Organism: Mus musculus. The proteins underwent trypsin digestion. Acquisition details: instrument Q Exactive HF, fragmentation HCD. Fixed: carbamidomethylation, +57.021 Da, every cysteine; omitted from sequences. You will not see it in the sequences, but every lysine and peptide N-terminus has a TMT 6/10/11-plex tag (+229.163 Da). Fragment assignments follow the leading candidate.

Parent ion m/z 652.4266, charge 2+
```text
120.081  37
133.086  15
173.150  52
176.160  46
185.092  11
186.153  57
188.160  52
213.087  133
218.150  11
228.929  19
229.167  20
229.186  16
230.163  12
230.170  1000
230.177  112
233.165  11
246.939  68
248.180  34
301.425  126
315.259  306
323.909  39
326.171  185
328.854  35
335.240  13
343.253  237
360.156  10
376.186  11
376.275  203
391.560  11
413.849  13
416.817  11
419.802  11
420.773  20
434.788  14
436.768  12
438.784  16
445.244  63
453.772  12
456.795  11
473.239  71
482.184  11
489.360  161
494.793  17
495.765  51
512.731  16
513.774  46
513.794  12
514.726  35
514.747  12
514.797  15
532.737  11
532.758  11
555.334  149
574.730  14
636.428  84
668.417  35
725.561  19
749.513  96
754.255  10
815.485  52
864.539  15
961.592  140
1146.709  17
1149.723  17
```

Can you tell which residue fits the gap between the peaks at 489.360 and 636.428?
Peak-to-peak difference 147.068; matches phenylalanine (F), residue mass 147.068.

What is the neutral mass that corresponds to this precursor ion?
The expression (m/z − 1.00728) × 2 evaluates to 1302.839 Da.

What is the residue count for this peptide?
7 residues in total.

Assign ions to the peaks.
* 376.275 = y1
* 489.360 = y2
* 636.428 = y3
* 749.513 = y4
* 864.539 = y5
* 961.592 = y6
* 343.253 = b1
* 555.334 = b3
* 668.417 = b4
* 815.485 = b5
* 315.259 = a1
* 326.171 = internal PDL
* 376.186 = internal DLF
* 473.239 = internal PDLF
* 120.081 = immonium F
* 230.170 = tag ion

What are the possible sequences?
#1 LPDLFIK, probability 0.99